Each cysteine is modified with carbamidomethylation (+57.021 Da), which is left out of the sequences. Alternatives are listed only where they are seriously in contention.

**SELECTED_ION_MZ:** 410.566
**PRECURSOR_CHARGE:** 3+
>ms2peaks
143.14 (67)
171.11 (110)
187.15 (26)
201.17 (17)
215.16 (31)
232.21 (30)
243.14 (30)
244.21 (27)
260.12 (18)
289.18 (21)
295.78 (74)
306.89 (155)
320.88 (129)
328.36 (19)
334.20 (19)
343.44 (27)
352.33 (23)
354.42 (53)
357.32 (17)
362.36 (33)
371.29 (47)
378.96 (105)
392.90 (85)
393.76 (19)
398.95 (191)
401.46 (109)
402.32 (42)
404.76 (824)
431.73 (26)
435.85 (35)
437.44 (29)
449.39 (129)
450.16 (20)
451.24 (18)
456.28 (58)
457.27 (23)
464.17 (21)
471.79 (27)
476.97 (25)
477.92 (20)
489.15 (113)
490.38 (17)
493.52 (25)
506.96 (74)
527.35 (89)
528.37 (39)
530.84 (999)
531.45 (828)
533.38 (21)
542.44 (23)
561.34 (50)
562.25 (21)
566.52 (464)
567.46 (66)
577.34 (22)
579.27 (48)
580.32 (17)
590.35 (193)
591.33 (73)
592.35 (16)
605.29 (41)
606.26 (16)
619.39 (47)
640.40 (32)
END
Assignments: 404.76 -> p-18(3+) | 590.35 -> y5 | 320.88 -> b6(2+) | 489.15 -> y4 | 171.11 -> b3(2+) | 378.96 -> y7-18(2+) | 527.35 -> b5 | 591.33 -> y5 isotope | 456.28 -> b4 | 528.37 -> b5 isotope | 640.40 -> b6 | 457.27 -> b4 isotope
Likeliest peptide: ARLDALTDNIK (firm)
Monoisotopic mass: 1228.6776 Da; Explained intensity: 29%; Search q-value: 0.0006; Organism: Chlamydomonas reinhardtii; Precursor neutral mass: 1228.676 Da; Residues the ladder does not order: A1-L3, D8-K11

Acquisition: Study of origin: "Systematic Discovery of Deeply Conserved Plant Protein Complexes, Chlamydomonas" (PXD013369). The biological source of the sample is Chlamydomonas reinhardtii. Digest: trypsin. Fragment masses are of low resolution, good to about 0.5 m/z.